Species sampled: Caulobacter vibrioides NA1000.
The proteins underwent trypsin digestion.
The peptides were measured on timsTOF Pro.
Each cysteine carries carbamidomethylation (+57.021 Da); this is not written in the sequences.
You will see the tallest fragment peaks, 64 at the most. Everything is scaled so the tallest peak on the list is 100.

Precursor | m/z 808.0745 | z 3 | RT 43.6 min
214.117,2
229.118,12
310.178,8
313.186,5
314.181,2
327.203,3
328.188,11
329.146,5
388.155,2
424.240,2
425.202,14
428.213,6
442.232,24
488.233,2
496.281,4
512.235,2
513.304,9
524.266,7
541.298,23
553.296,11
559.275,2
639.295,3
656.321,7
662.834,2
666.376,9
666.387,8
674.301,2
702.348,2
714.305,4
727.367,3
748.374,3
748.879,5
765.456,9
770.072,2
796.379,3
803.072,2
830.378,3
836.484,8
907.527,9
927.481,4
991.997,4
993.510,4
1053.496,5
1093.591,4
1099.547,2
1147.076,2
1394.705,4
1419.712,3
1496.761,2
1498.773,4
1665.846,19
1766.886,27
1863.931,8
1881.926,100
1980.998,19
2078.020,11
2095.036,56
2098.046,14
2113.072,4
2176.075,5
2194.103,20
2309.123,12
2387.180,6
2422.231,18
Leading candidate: LDVNVDTGLTADDWAAVIKDYK (high)
Molecular formula: C108H168N26O37
Theoretical neutral mass: 2421.2064 Da
Intensity explained: 81%
Backbone bonds with an ion: 18 of 21
Protein match: Pyruvate, phosphate dikinase (CCNA_01538, A0A0H3C7L8)
Order taken from the database: G8-L9, Y21-K22
Fragment ions: 1881.926: y17; 2095.036: y19; 1766.886: y16; 442.232: b4; 541.298: b5; 2194.103: y20; 1980.998: y18; 1665.846: y15; 425.202: y3; 2309.123: y21; 229.118: b2; 553.296: y4; 328.188: b3; 2078.020: y19-NH3; 907.527: y8; 513.304: a5; 765.456: y6; 1863.931: y17-H2O; 310.178: y2; 666.387: y5; 836.484: y7; 656.321: b6; 524.266: b5-NH3; 428.213: internal-DVNV; 313.186: internal-VNV; 2176.075: y20-H2O; 748.879: y13++ 13C; 329.146: internal-DVN; 1093.591: y9; 2113.072: b20; 1394.705: y12; 927.481: b9; 639.295: b6-NH3; 748.374: y13++; 796.379: b8-H2O; 1099.547: b11; 214.117: internal-VN